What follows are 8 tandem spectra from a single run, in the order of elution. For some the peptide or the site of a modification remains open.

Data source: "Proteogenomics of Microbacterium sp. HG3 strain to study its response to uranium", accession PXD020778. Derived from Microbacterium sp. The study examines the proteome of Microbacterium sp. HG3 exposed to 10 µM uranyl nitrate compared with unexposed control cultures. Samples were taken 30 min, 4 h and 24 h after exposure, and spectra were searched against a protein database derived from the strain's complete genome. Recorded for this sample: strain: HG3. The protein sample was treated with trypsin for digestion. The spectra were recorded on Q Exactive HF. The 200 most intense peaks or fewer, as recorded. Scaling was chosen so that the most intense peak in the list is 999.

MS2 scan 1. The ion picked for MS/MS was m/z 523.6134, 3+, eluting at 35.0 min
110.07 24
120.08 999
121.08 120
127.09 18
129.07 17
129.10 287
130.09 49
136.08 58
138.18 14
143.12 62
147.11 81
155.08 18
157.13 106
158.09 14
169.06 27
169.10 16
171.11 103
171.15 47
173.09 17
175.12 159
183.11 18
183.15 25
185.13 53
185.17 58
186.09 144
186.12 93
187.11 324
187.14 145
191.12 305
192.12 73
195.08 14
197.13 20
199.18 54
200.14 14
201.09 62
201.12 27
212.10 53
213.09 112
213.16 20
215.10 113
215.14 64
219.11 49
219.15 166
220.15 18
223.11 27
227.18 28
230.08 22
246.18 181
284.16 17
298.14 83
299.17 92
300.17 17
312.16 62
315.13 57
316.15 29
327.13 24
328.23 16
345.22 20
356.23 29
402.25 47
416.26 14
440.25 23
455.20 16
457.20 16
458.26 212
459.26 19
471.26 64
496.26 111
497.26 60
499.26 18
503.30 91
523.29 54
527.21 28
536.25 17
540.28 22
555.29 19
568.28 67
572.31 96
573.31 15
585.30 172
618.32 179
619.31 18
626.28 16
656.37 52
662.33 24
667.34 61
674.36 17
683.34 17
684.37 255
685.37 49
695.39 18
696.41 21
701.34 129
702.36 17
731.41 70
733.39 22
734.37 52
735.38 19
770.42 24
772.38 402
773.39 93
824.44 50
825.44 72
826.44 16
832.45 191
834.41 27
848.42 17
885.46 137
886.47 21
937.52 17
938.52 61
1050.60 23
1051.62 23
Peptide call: GKGIDNVLAENPDVK (99%)
Error: -1.4 ppm
Cleavages seen: 11 of 14
Matched peaks: 129.10: y1-H2O | 130.09: y1-NH3 | 147.11: y1 | 169.10: b2-NH3 | 186.12: b2 | 246.18: y2 | 312.16: int PDV | 315.13: int AEN | 327.13: int NPD | 328.23: a4 | 356.23: b4 | 440.25: y4-H2O | 458.26: y4 | 459.26: y4 isotope | 471.26: b5 | 568.28: b6-NH3 | 572.31: y5 | 585.30: b6 | 662.33: b13^2 | 667.34: b7-NH3 | 683.34: y6-H2O | 684.37: b7 | 685.37: b7 isotope | 701.34: y6 | 772.38: y7 | 773.39: y7 isotope | 885.46: y8 | 886.47: y8 isotope
Probable co-eluting peptide: DVTIDTGAVR (2+), giving 175.12: y1 | 215.10: b2 | 316.15: b3 | 345.22: y3 | 402.25: y4 | 503.30: y5 | 618.32: y6 | 731.41: y7 | 832.45: y8

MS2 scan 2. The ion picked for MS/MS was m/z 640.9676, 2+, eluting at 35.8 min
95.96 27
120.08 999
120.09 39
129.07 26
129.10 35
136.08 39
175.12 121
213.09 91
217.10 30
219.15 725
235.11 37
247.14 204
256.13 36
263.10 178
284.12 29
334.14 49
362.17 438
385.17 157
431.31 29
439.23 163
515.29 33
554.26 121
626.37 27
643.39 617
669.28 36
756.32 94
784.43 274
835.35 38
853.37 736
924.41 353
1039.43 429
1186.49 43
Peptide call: no peptide assigned

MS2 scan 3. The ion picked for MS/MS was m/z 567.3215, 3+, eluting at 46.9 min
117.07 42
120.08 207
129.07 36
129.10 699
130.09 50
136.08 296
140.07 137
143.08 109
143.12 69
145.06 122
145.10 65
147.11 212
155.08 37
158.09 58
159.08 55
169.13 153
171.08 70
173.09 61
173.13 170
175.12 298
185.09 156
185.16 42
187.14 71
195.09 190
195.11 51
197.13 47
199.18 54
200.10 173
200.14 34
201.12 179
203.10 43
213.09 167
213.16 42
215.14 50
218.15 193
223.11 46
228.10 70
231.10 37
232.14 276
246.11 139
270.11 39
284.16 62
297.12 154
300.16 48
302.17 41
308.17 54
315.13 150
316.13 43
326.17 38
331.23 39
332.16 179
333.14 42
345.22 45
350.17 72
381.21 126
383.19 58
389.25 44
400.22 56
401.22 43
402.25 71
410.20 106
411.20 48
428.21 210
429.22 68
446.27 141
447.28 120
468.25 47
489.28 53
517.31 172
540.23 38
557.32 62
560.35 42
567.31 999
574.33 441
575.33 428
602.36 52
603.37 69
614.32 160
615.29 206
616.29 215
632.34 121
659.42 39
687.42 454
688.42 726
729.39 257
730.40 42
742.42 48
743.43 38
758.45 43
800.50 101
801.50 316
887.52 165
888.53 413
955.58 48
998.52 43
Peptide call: LEGRKALITGGDSGIGR (55%)
Matched peaks: 158.09: y1-NH3 | 175.12: y1 | 215.14: a2 | 232.14: y2 | 300.16: b3 | 345.22: y3 | 402.25: y4 | 410.20: y9^2 | 489.28: y5

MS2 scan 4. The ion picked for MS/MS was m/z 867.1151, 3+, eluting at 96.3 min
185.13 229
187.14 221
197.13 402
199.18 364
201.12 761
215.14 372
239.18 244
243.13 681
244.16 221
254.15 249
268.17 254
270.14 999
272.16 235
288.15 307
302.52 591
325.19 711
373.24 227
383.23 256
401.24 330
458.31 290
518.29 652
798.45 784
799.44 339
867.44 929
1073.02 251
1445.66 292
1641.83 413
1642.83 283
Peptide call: unassigned

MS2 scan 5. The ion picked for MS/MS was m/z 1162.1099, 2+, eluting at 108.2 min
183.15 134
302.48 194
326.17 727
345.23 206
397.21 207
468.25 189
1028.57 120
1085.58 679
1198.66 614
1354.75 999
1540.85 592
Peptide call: EWPLDAASVGVLGNGNVALDVAR (90%)
Error: +3.6 ppm
Cleavages seen: 6 of 22
Matched peaks: 326.17: int PLD | 345.23: y3 | 397.21: int PLDA | 468.25: int PLDAA | 1028.57: y10 | 1085.58: y11 | 1198.66: y12 | 1354.75: y14 | 1540.85: y16

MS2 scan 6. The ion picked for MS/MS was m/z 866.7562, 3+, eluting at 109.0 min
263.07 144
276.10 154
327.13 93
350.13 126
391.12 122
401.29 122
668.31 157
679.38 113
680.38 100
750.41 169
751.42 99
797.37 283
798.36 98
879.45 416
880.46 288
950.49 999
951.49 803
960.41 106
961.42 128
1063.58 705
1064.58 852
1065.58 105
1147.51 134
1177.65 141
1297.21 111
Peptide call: unidentified
Some peaks fit a peptide that may have been co-isolated: M[Oxidation]VHNGIEYADM[Oxidation]QLIAEAYDLIR (3+), giving 401.29: y3 | 668.31: b6 | 679.38: y5 | 750.41: y6 | 879.45: y7 | 950.49: y8 | 1063.58: y9

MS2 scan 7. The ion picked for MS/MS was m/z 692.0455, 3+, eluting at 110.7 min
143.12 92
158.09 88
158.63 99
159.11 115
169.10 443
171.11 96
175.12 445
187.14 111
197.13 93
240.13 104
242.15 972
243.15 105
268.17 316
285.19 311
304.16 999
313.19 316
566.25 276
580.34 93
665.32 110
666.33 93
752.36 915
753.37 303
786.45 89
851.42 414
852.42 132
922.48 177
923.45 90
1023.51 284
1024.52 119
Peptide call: AGLAPAVIGSTITAVSVFDER (99%)
Error: +2.0 ppm
Cleavages seen: 10 of 20
Matched peaks: 143.12: int GL-CO | 158.09: y1-NH3 | 169.10: int AP | 171.11: int GL | 175.12: y1 | 240.13: int APA | 242.15: b3 | 243.15: b3 isotope | 268.17: int PAV | 285.19: a4 | 304.16: y2 | 313.19: b4 | 566.25: y4 | 580.34: b7 | 665.32: y5 | 666.33: y5 isotope | 752.36: y6 | 753.37: y6 isotope | 851.42: y7 | 852.42: y7 isotope | 1023.51: y9 | 1024.52: y9 isotope

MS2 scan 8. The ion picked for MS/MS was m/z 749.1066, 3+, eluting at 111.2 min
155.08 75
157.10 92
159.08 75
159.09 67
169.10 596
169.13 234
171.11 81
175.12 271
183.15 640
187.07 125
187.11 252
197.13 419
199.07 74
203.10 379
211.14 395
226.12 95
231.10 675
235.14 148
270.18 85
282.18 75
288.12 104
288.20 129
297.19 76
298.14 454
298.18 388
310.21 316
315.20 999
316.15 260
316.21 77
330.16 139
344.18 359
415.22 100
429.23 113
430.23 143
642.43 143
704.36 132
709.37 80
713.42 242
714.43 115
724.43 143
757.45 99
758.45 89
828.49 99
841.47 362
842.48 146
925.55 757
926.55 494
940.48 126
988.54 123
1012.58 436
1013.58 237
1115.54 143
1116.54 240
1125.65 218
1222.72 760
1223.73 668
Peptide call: unassigned